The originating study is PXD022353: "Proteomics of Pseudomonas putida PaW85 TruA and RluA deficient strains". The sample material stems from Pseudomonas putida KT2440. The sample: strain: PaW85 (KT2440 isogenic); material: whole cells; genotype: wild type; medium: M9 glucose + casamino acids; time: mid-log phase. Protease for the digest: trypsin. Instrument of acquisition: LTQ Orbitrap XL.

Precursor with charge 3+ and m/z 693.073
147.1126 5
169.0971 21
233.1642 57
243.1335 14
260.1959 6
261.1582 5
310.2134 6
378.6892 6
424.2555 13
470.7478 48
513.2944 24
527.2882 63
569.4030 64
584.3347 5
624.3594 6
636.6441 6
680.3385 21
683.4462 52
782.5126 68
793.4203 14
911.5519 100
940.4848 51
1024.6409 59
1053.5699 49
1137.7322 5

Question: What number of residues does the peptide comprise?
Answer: 18 residues long.

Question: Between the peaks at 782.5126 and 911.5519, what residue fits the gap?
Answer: The separation is 129.0393, consistent with glutamate (E) at residue mass 129.0426.

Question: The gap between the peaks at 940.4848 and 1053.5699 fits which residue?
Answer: The gap equals 113.0851 and corresponds to leucine or isoleucine (L/I), which has a residue mass of 113.0841.

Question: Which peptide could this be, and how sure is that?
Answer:
#1 LFKDHDLALLEVNPLVIK, 99%

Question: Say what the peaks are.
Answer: 147.1126: y1; 260.1959: y2; 569.4030: y5; 683.4462: y6; 782.5126: y7; 911.5519: y8; 1024.6409: y9; 1137.7322: y10; 261.1582: b2; 378.6892: b6^2; 940.4848: b8; 470.7478: b8^2; 1053.5699: b9; 527.2882: b9^2; 233.1642: a2; 243.1335: int. LE; 310.2134: int. PLV; 424.2555: int. VNPL

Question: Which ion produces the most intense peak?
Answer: Peak m/z 911.5519 -> y8: the last 8 residues (EVNPLVIK), charge 1+.

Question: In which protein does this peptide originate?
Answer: Succinate--CoA ligase [ADP-forming] subunit beta (sucC, Q88FB2), residues 187 to 204.

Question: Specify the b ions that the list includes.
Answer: b2, b6, b8 and b9.

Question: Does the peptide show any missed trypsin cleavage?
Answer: The number of missed sites is 1: after K3.